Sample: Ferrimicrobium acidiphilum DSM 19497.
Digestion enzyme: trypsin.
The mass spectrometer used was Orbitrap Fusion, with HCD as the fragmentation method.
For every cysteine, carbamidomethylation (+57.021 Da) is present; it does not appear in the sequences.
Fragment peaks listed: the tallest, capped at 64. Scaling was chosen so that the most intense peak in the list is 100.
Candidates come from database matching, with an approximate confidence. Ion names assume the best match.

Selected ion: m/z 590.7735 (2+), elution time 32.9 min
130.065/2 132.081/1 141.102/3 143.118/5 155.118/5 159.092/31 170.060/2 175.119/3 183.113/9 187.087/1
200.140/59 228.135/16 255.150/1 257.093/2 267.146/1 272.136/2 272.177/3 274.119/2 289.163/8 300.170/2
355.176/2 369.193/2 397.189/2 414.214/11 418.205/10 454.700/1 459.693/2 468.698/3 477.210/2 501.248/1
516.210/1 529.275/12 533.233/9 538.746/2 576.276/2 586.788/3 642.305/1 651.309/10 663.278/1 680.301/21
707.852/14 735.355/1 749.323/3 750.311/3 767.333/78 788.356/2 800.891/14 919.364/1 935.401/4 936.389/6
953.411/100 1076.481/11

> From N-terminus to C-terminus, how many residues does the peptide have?
A total of 9 residues.

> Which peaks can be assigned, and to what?
m/z 175.119: y1
m/z 289.163: y2
m/z 418.205: y3
m/z 533.233: y4
m/z 680.301: y5
m/z 767.333: y6
m/z 953.411: y7
m/z 477.210: y7^2
m/z 228.135: b2
m/z 414.214: b3
m/z 501.248: b4
m/z 272.136: y2-NH3
m/z 516.210: y4-NH3
m/z 663.278: y5-NH3
m/z 749.323: y6-H2O
m/z 750.311: y6-NH3
m/z 935.401: y7-H2O
m/z 936.389: y7-NH3
m/z 468.698: y7-NH3^2
m/z 397.189: b3-NH3
m/z 200.140: a2
m/z 272.177: LW-CO internal
m/z 274.119: WS internal
m/z 300.170: LW internal
m/z 159.092: imm W

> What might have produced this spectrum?
NLWSFDENR
Estimated confidence: 0.99
Competing matches: none

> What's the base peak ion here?
That's y7 at m/z 953.411, in other words the last 7 residues (WSFDENR), charge 1+.

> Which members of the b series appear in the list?
b2, b3 and b4.